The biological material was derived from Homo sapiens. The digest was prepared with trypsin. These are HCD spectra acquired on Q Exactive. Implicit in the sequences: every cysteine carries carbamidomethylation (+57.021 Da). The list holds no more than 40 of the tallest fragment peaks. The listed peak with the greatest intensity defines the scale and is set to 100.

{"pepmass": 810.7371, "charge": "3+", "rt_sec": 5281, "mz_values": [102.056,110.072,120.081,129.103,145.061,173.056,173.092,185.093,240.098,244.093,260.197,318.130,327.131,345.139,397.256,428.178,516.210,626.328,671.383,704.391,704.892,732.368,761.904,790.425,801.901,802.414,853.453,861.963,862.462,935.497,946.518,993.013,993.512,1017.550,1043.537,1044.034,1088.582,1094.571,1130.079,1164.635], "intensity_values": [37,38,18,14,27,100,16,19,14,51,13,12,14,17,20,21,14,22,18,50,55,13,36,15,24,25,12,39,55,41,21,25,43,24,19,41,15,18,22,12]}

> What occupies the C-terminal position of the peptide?
Lysine [K].

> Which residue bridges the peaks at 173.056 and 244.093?
The separation is 71.037, consistent with alanine (A) at residue mass 71.037.

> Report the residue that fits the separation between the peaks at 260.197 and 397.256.
Peak-to-peak difference 137.059; matches histidine (H), residue mass 137.059.

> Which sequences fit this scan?
[+43.0058]-EATTDFTVDSRPLTQVGGDHIK
Conf.: 90%

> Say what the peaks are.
{"102.056": "immonium E", "110.072": "immonium H", "120.081": "immonium F", "129.103": "y1-H2O", "145.061": "a1", "173.056": "b1", "173.092": "internal-AT", "244.093": "b2", "260.197": "y2", "318.130": "internal-TTD", "327.131": "b3-H2O", "345.139": "b3", "397.256": "y3", "428.178": "b4-H2O", "626.328": "y6", "704.391": "y13++", "704.892": "y13++ isotope", "761.904": "y14++", "853.453": "y8", "861.963": "y16++", "862.462": "y16++ isotope", "935.497": "y17++", "993.013": "y18++", "993.512": "y18++ isotope", "1043.537": "y19++", "1044.034": "y19++ isotope", "1164.635": "y11"}

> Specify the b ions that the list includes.
b1, b2 and b3.

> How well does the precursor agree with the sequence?
Since the calculated m/z is 810.7347, the error works out to +3.0 ppm.